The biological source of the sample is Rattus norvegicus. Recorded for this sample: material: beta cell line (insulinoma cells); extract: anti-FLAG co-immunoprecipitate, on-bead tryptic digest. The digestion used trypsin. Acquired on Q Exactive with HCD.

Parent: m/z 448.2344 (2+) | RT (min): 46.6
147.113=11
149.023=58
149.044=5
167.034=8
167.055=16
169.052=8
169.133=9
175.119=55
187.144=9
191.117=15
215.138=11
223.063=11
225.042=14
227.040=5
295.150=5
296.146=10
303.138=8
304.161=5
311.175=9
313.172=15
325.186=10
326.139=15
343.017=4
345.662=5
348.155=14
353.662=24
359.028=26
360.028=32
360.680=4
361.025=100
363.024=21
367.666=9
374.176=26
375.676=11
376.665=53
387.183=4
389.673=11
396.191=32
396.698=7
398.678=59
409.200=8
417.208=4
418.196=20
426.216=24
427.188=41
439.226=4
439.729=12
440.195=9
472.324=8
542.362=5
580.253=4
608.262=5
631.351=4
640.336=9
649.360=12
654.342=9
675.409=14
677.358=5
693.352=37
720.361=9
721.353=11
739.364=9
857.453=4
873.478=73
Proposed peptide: no confident match
Precursor neutral mass: 894.454 Da